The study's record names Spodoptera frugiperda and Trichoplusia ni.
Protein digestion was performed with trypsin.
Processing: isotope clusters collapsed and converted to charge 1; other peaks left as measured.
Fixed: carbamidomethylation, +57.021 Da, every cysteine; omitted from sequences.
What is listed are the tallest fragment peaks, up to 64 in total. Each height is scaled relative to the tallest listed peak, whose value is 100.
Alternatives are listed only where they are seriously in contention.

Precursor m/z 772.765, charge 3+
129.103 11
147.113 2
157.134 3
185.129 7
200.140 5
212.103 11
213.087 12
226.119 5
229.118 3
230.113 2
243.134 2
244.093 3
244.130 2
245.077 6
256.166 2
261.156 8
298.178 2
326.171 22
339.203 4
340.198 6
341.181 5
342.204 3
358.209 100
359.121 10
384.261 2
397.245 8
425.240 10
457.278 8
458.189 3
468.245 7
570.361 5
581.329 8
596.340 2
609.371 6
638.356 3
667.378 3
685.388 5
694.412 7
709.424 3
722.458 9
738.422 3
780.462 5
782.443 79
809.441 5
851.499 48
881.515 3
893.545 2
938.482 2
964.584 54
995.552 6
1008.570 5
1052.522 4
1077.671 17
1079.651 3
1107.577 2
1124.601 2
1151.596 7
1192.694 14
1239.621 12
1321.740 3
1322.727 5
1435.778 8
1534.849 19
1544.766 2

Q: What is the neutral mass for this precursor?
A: Multiplying (m/z − 1.00728) by 3 gives a neutral mass of 2315.273 Da.

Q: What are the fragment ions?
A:
m/z 129.103: y1-H2O
m/z 147.113: y1
m/z 157.134: a2
m/z 185.129: b2
m/z 200.140: AK internal
m/z 212.103: PN internal
m/z 213.087: PD internal
m/z 226.119: PQ internal
m/z 229.118: ID internal
m/z 243.134: LE internal
m/z 244.093: EN internal
m/z 244.130: y2-NH3
m/z 245.077: DE internal
m/z 256.166: b3
m/z 261.156: y2
m/z 326.171: PDL internal
m/z 339.203: PQL internal
m/z 340.198: y3-H2O
m/z 341.181: y3-NH3
m/z 342.204: LID internal
m/z 358.209: y3
m/z 359.121: DEN internal
m/z 384.261: b4
m/z 425.240: VPDL internal
m/z 457.278: y4
m/z 458.189: DENV internal
m/z 468.245: PQLE internal
m/z 570.361: y5
m/z 581.329: PQLEL internal
m/z 609.371: b6
m/z 667.378: y6-H2O
m/z 685.388: y6
m/z 694.412: PQLELI internal
m/z 722.458: b7
m/z 782.443: y7
m/z 851.499: b8
m/z 881.515: y8
m/z 964.584: b9
m/z 995.552: y9
m/z 1077.671: b10
m/z 1107.577: y10-NH3
m/z 1124.601: y10
m/z 1192.694: b11
m/z 1239.621: y11
m/z 1321.740: b12
m/z 1435.778: b13
m/z 1534.849: b14

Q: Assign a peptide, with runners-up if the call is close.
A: LAAKPQLELIDENVPDLVPNK (very strong)